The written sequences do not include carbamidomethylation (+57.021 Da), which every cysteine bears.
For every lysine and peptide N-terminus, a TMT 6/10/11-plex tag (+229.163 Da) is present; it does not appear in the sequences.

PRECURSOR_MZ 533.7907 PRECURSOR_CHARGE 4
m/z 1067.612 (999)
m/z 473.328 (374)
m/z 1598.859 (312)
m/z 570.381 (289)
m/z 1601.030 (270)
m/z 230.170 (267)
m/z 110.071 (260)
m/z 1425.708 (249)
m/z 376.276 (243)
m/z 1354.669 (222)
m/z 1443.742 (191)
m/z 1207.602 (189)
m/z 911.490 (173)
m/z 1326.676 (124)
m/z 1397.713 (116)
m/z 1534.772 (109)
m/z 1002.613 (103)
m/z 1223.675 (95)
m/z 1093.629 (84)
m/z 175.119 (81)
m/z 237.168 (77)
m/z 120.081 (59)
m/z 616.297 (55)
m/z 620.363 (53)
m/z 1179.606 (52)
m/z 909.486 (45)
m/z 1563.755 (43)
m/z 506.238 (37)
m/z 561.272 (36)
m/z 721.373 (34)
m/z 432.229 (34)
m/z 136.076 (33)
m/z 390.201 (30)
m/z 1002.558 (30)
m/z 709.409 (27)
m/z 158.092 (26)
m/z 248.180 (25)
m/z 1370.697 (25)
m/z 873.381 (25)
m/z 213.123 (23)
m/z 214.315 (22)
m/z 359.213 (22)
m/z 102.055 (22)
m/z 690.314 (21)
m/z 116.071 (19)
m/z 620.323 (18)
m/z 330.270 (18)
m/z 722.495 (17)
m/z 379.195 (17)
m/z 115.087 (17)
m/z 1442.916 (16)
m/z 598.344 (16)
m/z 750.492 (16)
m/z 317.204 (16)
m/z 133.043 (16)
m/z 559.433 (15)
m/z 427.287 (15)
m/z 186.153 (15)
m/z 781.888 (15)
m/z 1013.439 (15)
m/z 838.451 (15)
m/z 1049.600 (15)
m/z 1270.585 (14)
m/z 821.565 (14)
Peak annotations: 102.055 is Imm-E, 110.071 is Imm-H, 120.081 is Imm-F, 133.043 is Imm-C(cam), 230.170 is whole tag, 237.168 is y_2++, 317.204 is b_1+, 376.276 is y_1+, 432.229 is b_2+, 473.328 is y_2+, 561.272 is b_3+, 570.381 is y_3+, 690.314 is b_4+, 781.888 is b_9++, 1179.606 is a_6+, 1207.602 is b_6+, 1326.676 is a_7+, 1354.669 is b_7+, 1397.713 is a_8+, 1425.708 is b_8+
Match: SDEECKFAHPPK
Match probability: 0.99
PTMs: only the fixed ones; Molecular formula: C86[13C]12H153N20[15N]3O27S; Matched intensity: 45%; Bonds covered: 10 of 11; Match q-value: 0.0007; Species: Homo sapiens; Neutral mass: 2131.134 Da; Residues whose order the peaks leave open: C5-K6

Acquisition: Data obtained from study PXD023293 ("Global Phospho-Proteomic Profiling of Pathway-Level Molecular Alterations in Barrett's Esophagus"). Species sampled: Homo sapiens. The sample: material: esophageal biopsy; multiplexed: Barrett's esophagus, paired adjacent normal and non-Barrett's control biopsies. Digestion of the proteins employed trypsin. Analysis was carried out on Q Exactive HF-X. Fragments with a clear isotope pattern were recalculated as singly charged ions.